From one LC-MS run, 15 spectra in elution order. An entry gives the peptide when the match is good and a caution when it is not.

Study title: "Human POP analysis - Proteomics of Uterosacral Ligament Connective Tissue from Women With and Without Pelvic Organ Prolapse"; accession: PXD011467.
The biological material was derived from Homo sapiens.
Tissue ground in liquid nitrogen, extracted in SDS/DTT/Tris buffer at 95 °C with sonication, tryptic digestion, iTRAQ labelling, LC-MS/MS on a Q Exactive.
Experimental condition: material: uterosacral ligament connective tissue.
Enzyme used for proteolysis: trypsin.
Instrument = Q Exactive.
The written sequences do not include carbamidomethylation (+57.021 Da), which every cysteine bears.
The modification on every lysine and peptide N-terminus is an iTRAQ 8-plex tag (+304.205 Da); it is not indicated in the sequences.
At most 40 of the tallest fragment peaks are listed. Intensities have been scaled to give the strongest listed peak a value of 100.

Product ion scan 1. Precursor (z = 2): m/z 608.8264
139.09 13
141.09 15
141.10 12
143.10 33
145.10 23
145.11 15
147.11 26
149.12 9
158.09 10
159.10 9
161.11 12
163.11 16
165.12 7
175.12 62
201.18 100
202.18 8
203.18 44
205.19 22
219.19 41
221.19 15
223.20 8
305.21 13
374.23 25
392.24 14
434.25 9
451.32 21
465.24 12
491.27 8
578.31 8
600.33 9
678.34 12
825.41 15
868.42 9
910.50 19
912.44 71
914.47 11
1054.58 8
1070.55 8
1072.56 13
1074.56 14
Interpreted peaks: 175.12 (y1) | 678.34 (y6) | 825.41 (y7) | 392.24 (b1) | 158.09 (y1-NH3) | 305.21 (whole tag)
Matches: {"SFTTTAER": 0.65}

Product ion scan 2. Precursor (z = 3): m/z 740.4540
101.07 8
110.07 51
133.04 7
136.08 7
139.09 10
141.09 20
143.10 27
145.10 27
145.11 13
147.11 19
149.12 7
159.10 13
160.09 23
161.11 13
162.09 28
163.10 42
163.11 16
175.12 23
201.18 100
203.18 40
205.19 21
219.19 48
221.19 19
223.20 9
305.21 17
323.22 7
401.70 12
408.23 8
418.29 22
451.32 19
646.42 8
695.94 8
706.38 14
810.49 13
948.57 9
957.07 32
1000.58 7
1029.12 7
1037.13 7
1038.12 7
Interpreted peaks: 451.32 (y1) | 695.94 (b7^2) | 810.49 (b9^2) | 101.07 (imm Q)
Matches: {"KRPETVATQFK isolated at M+2": 0.60}

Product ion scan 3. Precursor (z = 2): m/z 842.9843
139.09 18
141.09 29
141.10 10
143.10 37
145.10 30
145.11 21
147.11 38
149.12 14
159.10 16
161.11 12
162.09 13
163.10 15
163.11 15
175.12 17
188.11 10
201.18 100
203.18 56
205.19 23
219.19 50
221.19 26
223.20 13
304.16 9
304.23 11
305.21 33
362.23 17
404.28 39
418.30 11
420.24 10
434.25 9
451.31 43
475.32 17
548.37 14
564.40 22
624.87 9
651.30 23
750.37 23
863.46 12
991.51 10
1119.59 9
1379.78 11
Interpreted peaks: 451.31 (y1) | 564.40 (y2) | 362.23 (b1) | 651.30 (b3) | 750.37 (b4) | 863.46 (b5) | 991.51 (b6) | 305.21 (whole tag)
Matches: {"GCEVIQEIK isolated at M+1": 0.99}
Explained intensity: 20%
Bond coverage: 7 of 8
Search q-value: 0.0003

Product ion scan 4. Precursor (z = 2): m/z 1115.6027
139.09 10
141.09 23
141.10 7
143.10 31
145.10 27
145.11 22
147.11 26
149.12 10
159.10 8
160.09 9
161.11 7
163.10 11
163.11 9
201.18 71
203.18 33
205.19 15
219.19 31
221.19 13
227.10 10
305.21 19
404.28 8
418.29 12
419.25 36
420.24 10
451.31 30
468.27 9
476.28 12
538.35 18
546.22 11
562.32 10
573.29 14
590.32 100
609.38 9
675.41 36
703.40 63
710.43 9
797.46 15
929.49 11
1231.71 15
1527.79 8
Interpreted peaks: 451.31 (y1) | 538.35 (y2) | 609.38 (y3) | 710.43 (y4) | 797.46 (y5) | 419.25 (b1) | 476.28 (b2) | 590.32 (b3) | 703.40 (b4) | 929.49 (b6) | 573.29 (b3-NH3) | 562.32 (a3) | 675.41 (a4) | 546.22 (int(PEFGD)) | 305.21 (whole tag)
Matches: {"NGNLPEFGDAISTASK isolated at M+1": 0.99}
Explained intensity: 47%
Bond coverage: 10 of 15
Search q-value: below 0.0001

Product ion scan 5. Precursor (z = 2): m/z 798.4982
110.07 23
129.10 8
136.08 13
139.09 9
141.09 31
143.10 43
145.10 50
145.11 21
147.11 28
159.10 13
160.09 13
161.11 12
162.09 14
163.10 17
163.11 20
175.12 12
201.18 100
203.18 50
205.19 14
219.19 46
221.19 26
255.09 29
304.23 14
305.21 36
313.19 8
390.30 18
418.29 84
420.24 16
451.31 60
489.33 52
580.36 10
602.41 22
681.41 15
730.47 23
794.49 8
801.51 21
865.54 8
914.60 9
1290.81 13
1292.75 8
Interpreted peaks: 451.31 (y1) | 580.36 (y2) | 681.41 (y3) | 794.49 (y4) | 418.29 (b1) | 489.33 (b2) | 602.41 (b3) | 730.47 (b4) | 801.51 (b5) | 914.60 (b6) | 390.30 (a1) | 313.19 (int(ALQ)) | 305.21 (whole tag)
Matches: {"LALQALTEK isolated at M+1": 0.99}
Explained intensity: 36%
Bond coverage: 8 of 8
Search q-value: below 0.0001

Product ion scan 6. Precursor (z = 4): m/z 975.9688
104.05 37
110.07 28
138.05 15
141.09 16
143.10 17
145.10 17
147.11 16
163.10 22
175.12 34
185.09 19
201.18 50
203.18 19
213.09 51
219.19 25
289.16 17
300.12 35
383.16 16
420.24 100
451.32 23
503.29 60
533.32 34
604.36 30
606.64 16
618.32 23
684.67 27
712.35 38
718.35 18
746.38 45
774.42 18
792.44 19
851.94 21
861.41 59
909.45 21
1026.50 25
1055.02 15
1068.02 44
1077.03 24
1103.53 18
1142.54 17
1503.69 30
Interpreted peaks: 175.12 (y1) | 289.16 (y2) | 503.29 (y4) | 618.32 (y5) | 746.38 (y6) | 861.41 (y7) | 1103.53 (y9) | 1503.69 (y13) | 420.24 (b1) | 533.32 (b2) | 604.36 (b3) | 792.44 (b5) | 851.94 (b12^2) | 909.45 (b13^2) | 606.64 (b13^3) | 1026.50 (b15^2) | 684.67 (b15^3) | 1077.03 (b16^2) | 718.35 (b16^3) | 1142.54 (b17^2) | 774.42 (b5-H2O) | 1068.02 (b16-H2O^2) | 185.09 (int(PD-CO)) | 213.09 (int(PD)) | 300.12 (int(PDS)) | 104.05 (imm M) | 110.07 (imm H)
Matches: {"DIASTPHELYRN[Deamidated]DYATMLPDSTEIDQDTINR isolated at M+1": 0.90}
Explained intensity: 75%
Bond coverage: 17 of 30

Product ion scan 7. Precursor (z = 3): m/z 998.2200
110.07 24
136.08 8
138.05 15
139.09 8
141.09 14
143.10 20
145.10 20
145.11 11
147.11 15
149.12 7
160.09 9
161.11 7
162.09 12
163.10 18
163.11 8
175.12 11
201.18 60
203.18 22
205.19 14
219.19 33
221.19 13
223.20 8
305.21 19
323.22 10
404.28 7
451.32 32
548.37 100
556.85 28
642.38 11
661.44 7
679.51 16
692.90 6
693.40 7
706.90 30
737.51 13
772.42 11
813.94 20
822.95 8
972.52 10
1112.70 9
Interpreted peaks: 451.32 (y1) | 548.37 (y2) | 737.51 (b1) | 1112.70 (b4) | 556.85 (b4^2) | 642.38 (b6^2) | 706.90 (b7^2) | 772.42 (b8^2) | 822.95 (b9^2) | 972.52 (b12^2) | 813.94 (b9-H2O^2)
Matches: {"KFLDGNEMTLADCNLLPK isolated at M+1": 0.98}
Explained intensity: 39%
Bond coverage: 9 of 17
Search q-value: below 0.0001

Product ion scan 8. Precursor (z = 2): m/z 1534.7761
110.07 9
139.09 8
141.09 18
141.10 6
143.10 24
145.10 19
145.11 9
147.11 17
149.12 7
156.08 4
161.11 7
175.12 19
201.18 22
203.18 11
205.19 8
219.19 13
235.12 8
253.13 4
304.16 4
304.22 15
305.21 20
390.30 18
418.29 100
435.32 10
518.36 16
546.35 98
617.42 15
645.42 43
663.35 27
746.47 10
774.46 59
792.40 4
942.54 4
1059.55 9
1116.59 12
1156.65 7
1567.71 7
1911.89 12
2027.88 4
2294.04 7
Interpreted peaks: 175.12 (y1) | 663.35 (y6) | 792.40 (y7) | 1059.55 (y10) | 1116.59 (y11) | 1567.71 (y14) | 1911.89 (y18) | 418.29 (b1) | 546.35 (b2) | 645.42 (b3) | 774.46 (b4) | 1156.65 (b8) | 390.30 (a1) | 518.36 (a2) | 617.42 (a3) | 746.47 (a4) | 304.16 (int(GVF))
Matches: {"LQVEPAVDTSGVQCYGPGIEGQGVFR isolated at M+1": 0.90}
Explained intensity: 65%
Bond coverage: 11 of 25
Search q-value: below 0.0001

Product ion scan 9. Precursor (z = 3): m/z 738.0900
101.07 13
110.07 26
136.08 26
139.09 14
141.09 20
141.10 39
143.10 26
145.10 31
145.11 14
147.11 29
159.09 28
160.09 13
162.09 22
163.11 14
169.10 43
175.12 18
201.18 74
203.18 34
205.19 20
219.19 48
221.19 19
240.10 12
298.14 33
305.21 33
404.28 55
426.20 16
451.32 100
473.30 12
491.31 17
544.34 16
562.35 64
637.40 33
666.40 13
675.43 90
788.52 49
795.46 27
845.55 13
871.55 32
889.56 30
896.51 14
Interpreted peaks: 451.32 (y1) | 637.40 (y2) | 795.46 (y4) | 896.51 (y5) | 404.28 (b1) | 491.31 (b2) | 562.35 (b3) | 675.43 (b4) | 788.52 (b5) | 889.56 (b6) | 473.30 (b2-H2O) | 544.34 (b3-H2O) | 871.55 (b6-H2O) | 141.10 (int(PA-CO)) | 169.10 (int(PA)) | 298.14 (int(PAE)) | 426.20 (int(PAEQ)) | 101.07 (imm Q) | 159.09 (imm W) | 305.21 (whole tag)
Matches: {"VSALLTPAEQTGTWK isolated at M+2": 0.90, "VSALLTPAEQ[Deamidated]TGTWK isolated at M+1": 0.05}
Deamidation and a 13C precursor both add about 1 Da.
Explained intensity: 60%
Bond coverage: 10 of 14
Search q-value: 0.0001

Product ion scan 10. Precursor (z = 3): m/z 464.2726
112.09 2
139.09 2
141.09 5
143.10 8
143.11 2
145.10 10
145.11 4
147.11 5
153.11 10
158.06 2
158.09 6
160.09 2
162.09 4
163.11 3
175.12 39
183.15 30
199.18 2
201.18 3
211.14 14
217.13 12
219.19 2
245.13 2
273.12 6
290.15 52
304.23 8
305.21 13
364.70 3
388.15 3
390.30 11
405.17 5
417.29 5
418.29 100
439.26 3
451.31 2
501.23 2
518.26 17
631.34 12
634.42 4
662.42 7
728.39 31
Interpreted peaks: 175.12 (y1) | 290.15 (y2) | 405.17 (y3) | 518.26 (y4) | 631.34 (y5) | 728.39 (y6) | 364.70 (y6^2) | 418.29 (b1) | 662.42 (b3) | 158.09 (y1-NH3) | 273.12 (y2-NH3) | 388.15 (y3-NH3) | 501.23 (y4-NH3) | 390.30 (a1) | 634.42 (a3) | 183.15 (int(PI-CO)) | 211.14 (int(PI)) | 217.13 (int(PF-CO)) | 245.13 (int(PF)) | 439.26 (int(PIID)) | 112.09 (imm R-NH3)
Matches: {"LPFPIIDDR isolated at M+1": 0.99}
Explained intensity: 80%
Bond coverage: 7 of 8
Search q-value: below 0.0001

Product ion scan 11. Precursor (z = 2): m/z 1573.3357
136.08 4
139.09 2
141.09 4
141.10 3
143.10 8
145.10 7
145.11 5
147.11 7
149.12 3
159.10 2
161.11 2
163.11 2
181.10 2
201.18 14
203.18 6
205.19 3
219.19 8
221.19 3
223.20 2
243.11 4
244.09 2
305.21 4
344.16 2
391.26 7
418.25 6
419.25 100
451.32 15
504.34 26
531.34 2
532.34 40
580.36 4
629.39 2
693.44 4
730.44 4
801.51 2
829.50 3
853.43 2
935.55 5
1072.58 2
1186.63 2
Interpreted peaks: 451.32 (y1) | 580.36 (y2) | 693.44 (y3) | 935.55 (y5) | 419.25 (b1) | 532.34 (b2) | 629.39 (b3) | 730.44 (b4) | 829.50 (b5) | 1072.58 (b7) | 1186.63 (b8) | 391.26 (a1) | 504.34 (a2) | 801.51 (a5) | 243.11 (int(NQ)) | 244.09 (int(NE)) | 136.08 (imm Y)
Matches: {"NIPTVNENLENYYLEVNQLEK isolated at M+1": 0.98}
Explained intensity: 69%
Bond coverage: 11 of 20
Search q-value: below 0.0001

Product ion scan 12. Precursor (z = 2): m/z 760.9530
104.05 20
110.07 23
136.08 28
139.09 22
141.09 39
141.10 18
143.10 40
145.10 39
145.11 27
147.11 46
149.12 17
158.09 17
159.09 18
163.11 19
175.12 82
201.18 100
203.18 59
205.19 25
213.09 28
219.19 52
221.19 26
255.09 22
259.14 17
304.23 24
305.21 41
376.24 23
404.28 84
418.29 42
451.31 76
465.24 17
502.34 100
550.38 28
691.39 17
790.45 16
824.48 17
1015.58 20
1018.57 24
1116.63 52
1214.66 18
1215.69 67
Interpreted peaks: 175.12 (y1) | 502.34 (y4) | 1015.58 (y9) | 1116.63 (y10) | 404.28 (b1) | 691.39 (b4) | 790.45 (b5) | 1018.57 (b7) | 158.09 (y1-NH3) | 259.14 (y2-NH3)
Matches: {"VTGEVLDILTR isolated at M+1": 0.99}
Explained intensity: 29%
Bond coverage: 6 of 10
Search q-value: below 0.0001

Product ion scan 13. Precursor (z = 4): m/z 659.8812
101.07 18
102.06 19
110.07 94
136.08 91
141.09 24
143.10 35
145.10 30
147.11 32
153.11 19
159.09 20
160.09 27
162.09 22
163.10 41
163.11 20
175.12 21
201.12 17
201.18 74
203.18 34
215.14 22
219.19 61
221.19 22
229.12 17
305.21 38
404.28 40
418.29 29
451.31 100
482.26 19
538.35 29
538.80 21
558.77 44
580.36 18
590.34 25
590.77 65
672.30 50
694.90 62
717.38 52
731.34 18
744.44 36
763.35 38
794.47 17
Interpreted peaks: 451.31 (y1) | 580.36 (y2) | 418.29 (b1) | 694.90 (b10^2) | 744.44 (b11^2) | 102.06 (imm E) | 136.08 (imm Y) | 305.21 (whole tag)
Matches: {"IISSDRDLLAVVFYGTEK isolated at M+2": 0.65}

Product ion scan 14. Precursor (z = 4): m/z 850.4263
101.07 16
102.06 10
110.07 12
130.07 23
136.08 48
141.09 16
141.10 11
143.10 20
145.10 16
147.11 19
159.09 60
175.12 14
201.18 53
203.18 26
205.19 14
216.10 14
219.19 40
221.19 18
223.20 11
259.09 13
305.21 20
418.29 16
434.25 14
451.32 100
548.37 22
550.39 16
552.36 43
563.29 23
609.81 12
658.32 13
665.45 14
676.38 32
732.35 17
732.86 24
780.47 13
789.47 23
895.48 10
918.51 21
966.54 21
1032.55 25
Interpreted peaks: 451.32 (y1) | 552.36 (y2) | 665.45 (y3) | 780.47 (y4) | 966.54 (y6) | 434.25 (b1) | 563.29 (b2) | 676.38 (b3) | 789.47 (b4) | 918.51 (b5) | 1032.55 (b6) | 216.10 (int(SQ)) | 101.07 (imm Q) | 102.06 (imm E) | 136.08 (imm Y) | 159.09 (imm W)
Matches: {"EEILENWNMFVGSQATNYGEDLTK isolated at M+2": 0.80, "EEILENWNMFVGSQATN[Deamidated]YGEDLTK isolated at M+1": 0.05}
Deamidation and a 13C precursor both add about 1 Da.

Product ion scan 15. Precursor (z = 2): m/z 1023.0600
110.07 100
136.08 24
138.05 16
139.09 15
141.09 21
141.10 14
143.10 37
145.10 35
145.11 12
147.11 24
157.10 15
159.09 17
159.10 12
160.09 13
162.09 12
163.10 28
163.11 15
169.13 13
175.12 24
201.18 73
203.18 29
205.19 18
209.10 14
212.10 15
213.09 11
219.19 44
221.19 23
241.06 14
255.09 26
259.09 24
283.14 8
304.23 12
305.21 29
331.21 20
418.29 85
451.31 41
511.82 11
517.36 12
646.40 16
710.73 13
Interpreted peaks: 175.12 (y1) | 331.21 (y3) | 418.29 (b1) | 517.36 (b2) | 646.40 (b3) | 159.09 (imm W) | 305.21 (whole tag)
Matches: {"LVEWIIVQCGPDVGR": 0.30}